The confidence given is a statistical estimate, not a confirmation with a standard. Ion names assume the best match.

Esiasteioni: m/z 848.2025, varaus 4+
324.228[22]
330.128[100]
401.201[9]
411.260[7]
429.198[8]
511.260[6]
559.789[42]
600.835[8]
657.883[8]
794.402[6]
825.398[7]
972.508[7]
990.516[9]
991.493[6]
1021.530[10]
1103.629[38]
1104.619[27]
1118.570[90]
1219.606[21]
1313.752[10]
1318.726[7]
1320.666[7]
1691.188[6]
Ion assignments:
y7	825.398
y9^2 +PV	511.260
y10 +P	1118.570
y10^2	559.789
y11 +T	1219.606
y12 +T	1320.666
b3 +DVD	330.128
b4 +V	429.198
a4	401.201
int ILP	324.228
int PLLS	411.260
Peptide: DVDVPVIGGHAGSTILPLLSQTTPPVTFTEAEK
Match probability: 0.60
Other candidates: other - 0.40
Observed mass: 3388.781 Da

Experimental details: The specimen is from Chlamydomonas reinhardtii. Digestion: trypsin. The experiment used Orbitrap Fusion as its mass spectrometer.